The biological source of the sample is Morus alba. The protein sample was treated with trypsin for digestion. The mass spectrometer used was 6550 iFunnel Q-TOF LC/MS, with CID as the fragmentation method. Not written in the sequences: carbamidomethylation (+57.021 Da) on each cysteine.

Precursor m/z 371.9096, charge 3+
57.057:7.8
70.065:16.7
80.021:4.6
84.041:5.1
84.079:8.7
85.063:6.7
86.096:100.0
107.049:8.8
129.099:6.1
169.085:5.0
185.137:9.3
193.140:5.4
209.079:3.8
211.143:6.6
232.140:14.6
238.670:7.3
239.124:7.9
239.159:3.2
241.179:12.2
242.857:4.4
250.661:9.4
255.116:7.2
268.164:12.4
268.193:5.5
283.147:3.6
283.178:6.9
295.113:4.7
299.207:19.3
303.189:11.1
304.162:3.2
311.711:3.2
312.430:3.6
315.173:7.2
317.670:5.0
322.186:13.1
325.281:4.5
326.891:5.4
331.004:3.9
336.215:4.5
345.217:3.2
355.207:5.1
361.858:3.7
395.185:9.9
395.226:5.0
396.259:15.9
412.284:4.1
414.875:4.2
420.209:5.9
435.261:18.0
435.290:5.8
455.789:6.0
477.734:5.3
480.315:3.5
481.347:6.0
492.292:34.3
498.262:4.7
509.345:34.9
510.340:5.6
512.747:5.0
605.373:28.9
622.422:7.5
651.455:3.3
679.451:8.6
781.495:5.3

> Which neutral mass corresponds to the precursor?
Result 1112.707 Da; calc: (m/z − 1.00728) × 3.

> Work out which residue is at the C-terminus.
Arginine, symbol R.

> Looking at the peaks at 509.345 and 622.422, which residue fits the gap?
The spacing comes out at 113.077. That corresponds to leucine or isoleucine (L/I), residue mass 113.084.

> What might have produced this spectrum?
{"KGLPILGIFR": "99%"}

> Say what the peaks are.
* 70.065 = imm. P
* 84.079 = imm. K-NH3
* 86.096 = imm. L/I
* 211.143 = int(LP)
* 268.164 = int(GLP)
* 299.207 = b3
* 303.189 = y5^2+
* 322.186 = y2
* 396.259 = b4
* 481.347 = a5
* 492.292 = y4
* 509.345 = b5
* 605.373 = y5
* 622.422 = b6
* 651.455 = a7
* 679.451 = b7

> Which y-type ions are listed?
y2, y4 and y5.